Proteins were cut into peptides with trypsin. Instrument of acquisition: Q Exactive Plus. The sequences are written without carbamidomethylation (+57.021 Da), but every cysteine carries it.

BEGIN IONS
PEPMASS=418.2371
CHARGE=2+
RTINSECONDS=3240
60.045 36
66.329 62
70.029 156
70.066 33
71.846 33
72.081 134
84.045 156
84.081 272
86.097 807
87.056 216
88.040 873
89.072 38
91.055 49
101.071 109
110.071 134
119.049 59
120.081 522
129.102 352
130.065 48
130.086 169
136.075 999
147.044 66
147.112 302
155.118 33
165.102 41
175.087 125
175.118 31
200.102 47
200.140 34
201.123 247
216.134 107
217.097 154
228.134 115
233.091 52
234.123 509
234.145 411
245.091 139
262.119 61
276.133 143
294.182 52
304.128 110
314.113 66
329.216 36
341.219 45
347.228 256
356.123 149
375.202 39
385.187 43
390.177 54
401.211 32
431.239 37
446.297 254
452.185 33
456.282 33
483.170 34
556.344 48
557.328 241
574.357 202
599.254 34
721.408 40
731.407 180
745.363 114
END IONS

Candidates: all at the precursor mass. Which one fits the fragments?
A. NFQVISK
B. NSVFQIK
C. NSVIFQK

NFQVISK, choice A. The counts of b and y ions that match are 7 for A, 1 for B and 1 for C.

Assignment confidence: 99%
Ion assignments:
86.097: immonium L/I
120.081: immonium F
234.123: a2+
234.145: y2+
129.102: y1-H2O+
147.112: y1+
84.081: immonium K-NH3
347.228: y3+
446.297: y4+
201.123: int. IS
557.328: y5-NH3+
87.056: a1+
574.357: y5+
130.086: y1-NH3+
84.045: immonium Q-NH3
276.133: int. FQ
245.091: b2-NH3+
72.081: immonium V
228.134: int. QV
101.071: immonium Q
216.134: y2-H2O+
262.119: b2+
390.177: b3+
556.344: y5-H2O+
341.219: int. QVI
375.202: int. FQV
60.045: immonium S
329.216: y3-H2O+
200.140: int. QV-CO